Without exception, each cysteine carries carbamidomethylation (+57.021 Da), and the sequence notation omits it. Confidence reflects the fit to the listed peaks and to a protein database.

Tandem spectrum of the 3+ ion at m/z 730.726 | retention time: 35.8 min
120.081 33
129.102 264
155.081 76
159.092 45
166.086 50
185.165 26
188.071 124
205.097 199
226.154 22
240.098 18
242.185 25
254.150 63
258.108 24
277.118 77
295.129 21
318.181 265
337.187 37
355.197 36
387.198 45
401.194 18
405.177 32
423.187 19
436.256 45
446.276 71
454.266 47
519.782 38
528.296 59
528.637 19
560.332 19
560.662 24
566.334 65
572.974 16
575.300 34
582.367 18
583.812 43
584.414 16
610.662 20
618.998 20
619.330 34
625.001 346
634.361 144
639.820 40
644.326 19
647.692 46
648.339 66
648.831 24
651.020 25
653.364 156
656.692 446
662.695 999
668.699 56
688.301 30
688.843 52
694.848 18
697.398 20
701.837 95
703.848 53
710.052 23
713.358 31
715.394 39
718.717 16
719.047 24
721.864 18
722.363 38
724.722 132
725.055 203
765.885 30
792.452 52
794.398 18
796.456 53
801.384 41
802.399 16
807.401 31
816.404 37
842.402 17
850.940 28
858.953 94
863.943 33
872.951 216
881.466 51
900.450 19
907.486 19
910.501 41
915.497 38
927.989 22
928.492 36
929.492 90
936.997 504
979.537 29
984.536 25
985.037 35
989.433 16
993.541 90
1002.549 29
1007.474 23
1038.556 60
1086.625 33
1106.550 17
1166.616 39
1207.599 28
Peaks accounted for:
- 936.997: b17²⁺
- 318.181: y2
- 872.951: b16²⁺
- 725.055: precursor-NH3³⁺
- 205.097: y1
- 634.361: y16³⁺
- 724.722: precursor-H2O³⁺
- 701.837: b13²⁺
- 993.541: b18²⁺
- 446.276: y3
- 159.092: immonium W
- 801.384: b7
- 816.404: b15²⁺
- 928.492: b17-NH3²⁺
- 985.037: b18-H2O²⁺ M+1
- 863.943: b16-H2O²⁺
- 807.401: b15-H2O²⁺
- 765.885: b14²⁺
- 688.301: b6
- 984.536: b18-H2O²⁺
- 927.989: b17-H2O²⁺
- 900.450: b8
- 644.326: b12²⁺
- 401.194: b7²⁺
What it could be:
1) SSDNRQIVSGSRDKTIKLW | 0.99
Matched intensity: 33%
Cleavages seen: 11 of 18
From protein: Small ribosomal subunit protein RACK1 (RACK1, P63244)
Stretches of unproven order: S1-D3, N4-Q6, S9-R12
Another precursor seems to contribute: PGVTVKDVNQQEF/2 at m/z 730.87, with b2 155.081, y1 166.086, b3 254.150, y2 295.129, b4 355.197, y3 423.187, b5 454.266, b8 796.456, b9 910.501, y8 1007.474, b10 1038.556, y9 1106.550, b11 1166.616, y10 1207.599

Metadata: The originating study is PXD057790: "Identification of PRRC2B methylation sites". Sample source (organism): Homo sapiens. Experimental condition: strain: HEK 293T; extract: chymotrypsin digest. enzyme=chymotrypsin. For these measurements the instrument was Q Exactive and fragmentation was done by HCD.